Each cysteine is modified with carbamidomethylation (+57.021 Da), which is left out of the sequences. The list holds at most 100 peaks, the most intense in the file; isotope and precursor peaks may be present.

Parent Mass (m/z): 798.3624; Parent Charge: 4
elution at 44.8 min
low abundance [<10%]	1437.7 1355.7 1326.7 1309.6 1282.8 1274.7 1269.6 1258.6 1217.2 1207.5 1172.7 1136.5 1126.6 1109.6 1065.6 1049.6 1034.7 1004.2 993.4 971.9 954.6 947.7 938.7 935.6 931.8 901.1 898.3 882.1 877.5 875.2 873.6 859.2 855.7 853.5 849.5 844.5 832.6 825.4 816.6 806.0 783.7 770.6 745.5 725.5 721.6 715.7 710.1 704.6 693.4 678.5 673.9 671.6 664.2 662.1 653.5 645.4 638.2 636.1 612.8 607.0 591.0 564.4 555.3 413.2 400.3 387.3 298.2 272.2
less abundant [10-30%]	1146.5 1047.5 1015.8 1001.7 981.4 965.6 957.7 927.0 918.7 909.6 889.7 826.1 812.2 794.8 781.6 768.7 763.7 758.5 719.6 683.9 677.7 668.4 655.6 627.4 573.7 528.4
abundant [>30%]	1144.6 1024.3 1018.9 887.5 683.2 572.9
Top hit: HCDARPLMQAEKPDEGPNPCEMVQQPR (almost certain)
Chemical formula: C130H208N42O44S4
Calculated monoisotopic mass: 3189.4212 Da
Mass error: -0.2 ppm
Explained intensity: 53%
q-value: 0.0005
Protein match: Voltage-dependent calcium channel subunit alpha-2/delta-1 isoform X1 (CACNA2D1, A0ABM5GGN8)
Protein positions: 1027-1053
Organism: Pogona vitticeps
Measured neutral mass: 3189.420 Da
Order not fixed by the main ion series: A4-M8, A10-E11, P13-D14, E15-G16, P26-R27
Annotation: 272.2: y2; 298.2: b2; 400.3: y3; 413.2: b3; 528.4: y4; 555.3: b9^2; 572.9: y9^2; 612.8: b16^3; 627.4: y5; 655.6: b11^2; 683.2: b18^3; 715.7: b19^3; 719.6: b12^2; 758.5: y6; 768.7: b20^3; 825.4: b14^2; 855.7: b22^3; 877.5: y15^2; 887.5: y7; 909.6: b16-H2O^2; 918.7: b16^2; 927.0: y24^3; 981.4: b8; 1018.9: y26^3; 1024.3: b18^2; 1047.5: y8; 1109.6: b9; 1126.6: y9-H2O; 1144.6: y9; 1217.2: b21^2; 1258.6: y10; 1282.8: b22^2; 1309.6: b11; 1355.7: y11; 1437.7: b12

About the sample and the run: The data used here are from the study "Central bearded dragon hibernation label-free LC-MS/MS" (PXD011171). The sample was prepared from Pogona vitticeps. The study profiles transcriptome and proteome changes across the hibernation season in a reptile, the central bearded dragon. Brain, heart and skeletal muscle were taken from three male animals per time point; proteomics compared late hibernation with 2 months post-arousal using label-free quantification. Peptides were produced with trypsin as the protease. MS instrument: Orbitrap Fusion Lumos. Low-resolution MS/MS; allow 0.5 m/z on fragment masses.